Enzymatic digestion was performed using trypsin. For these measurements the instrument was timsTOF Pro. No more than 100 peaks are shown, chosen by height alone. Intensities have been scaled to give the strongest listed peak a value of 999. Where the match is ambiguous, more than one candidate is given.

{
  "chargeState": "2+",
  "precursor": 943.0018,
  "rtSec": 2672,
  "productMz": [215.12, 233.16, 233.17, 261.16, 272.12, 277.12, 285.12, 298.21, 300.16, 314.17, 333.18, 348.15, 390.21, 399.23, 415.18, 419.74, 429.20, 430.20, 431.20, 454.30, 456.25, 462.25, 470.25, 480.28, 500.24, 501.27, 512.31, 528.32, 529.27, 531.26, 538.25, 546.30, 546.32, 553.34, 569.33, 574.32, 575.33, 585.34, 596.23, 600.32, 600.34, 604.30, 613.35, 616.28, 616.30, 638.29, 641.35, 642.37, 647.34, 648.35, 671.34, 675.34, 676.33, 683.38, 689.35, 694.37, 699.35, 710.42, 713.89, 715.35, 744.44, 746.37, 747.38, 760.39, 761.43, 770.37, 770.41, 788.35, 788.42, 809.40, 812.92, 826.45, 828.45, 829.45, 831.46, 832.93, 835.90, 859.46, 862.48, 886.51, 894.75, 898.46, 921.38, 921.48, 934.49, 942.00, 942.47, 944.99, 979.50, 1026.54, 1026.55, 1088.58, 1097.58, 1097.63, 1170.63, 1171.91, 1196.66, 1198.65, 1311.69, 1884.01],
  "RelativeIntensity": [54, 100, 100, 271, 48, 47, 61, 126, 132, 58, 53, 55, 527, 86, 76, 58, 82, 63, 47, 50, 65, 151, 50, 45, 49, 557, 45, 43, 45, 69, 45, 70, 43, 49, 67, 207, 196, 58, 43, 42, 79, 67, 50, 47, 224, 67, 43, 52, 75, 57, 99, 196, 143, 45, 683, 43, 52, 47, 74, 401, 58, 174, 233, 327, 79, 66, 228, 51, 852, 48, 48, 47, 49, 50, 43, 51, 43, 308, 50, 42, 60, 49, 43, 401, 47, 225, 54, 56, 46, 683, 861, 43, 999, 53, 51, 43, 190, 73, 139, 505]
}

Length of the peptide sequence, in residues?
Length: 18 residues.

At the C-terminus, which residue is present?
Lysine, i.e. K.

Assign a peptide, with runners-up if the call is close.
1) LFEALDVAPTIVDPADAK [almost certain]

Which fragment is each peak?
333.18 = y(3)+ +DAK | 501.27 = y(5)+ +PA | 616.30 = y(6)+ +D | 715.35 = y(7)+ +V | 828.45 = y(8)+ +I | 1026.55 = y(10)+ +PT | 1097.58 = y(11)+ +A | 1196.66 = y(12)+ +V | 1311.69 = y(13)+ +D | 812.92 = y(16)++ +EAL | 261.16 = b(2)+ +LF | 390.21 = b(3)+ +E | 574.32 = b(5)+ +AL | 689.35 = b(6)+ +D | 788.42 = b(7)+ +V | 859.46 = b(8)+ +A | 1170.63 = b(11)+ +PTI | 456.25 = y(9)-H2O++ | 647.34 = y(13)-H2O++ | 671.34 = b(6)-H2O+ | 770.41 = b(7)-H2O+ | 233.17 = a(2)+ | 831.46 = a(8)+ | 934.49 = precursor-NH3++ | 277.12 = int FE | 300.16 = int ALD | 314.17 = int EAL | 829.45 = y(8)+ isotope

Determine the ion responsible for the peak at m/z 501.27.
At m/z 501.27 the ion is y(5)+, which denotes the last 5 residues (PADAK), charge 1+.

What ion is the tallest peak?
The identity of the m/z 1097.58 peak is y(11)+: the last 11 residues (APTIVDPADAK), charge 1+.

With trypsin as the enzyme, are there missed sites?
Zero missed sites.

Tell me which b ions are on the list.
b2, b3, b5, b6, b7, b8 and b11.